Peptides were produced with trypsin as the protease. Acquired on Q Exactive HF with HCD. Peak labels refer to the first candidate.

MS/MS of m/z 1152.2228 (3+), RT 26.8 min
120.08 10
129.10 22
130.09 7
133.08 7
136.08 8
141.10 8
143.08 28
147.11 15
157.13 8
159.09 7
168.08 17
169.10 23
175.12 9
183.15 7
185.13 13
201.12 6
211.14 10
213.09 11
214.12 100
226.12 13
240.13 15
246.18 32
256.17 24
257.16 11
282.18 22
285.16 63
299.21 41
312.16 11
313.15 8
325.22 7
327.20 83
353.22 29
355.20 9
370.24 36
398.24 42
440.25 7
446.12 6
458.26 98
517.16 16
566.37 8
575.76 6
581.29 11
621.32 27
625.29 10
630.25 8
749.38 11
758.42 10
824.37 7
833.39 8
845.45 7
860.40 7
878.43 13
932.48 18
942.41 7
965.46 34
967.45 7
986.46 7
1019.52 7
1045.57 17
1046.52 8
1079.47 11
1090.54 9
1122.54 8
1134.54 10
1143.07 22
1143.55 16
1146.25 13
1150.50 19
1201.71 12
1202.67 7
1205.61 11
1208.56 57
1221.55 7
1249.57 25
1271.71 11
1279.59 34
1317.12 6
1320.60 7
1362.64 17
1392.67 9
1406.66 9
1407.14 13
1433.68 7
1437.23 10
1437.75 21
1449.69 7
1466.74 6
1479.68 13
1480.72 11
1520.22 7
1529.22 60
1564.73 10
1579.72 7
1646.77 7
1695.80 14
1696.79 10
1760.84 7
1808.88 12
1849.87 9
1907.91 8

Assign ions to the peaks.
129.10: y1-H2O | 130.09: y1-NH3 | 136.08: imm Y | 141.10: int AP-CO | 143.08: b2 | 147.11: y1 | 157.13: int AL-CO | 159.09: imm W | 169.10: int AP | 185.13: int AL | 201.12: int SL | 213.09: int PD | 214.12: b3 | 226.12: int PQ | 246.18: y2 | 256.17: int AAL | 282.18: int LAP | 299.21: a4 | 312.16: int PDV | 313.15: int PQS | 327.20: b4 | 353.22: int ALAP | 370.24: a5 | 398.24: b5 | 440.25: y4-H2O | 458.26: y4 | 621.32: y5 | 749.38: y6 | 878.43: y7 | 965.46: y8 | 1208.56: y10 | 1279.59: y11 | 1392.67: y12 | 1520.22: y27-H2O^2 | 1529.22: y27^2 | 1564.73: y28^2 | 1808.88: y16

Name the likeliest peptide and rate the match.
1. AAALAPQSLEEEEHAVLSESLAGWSEQYPDVK (prob. 99%)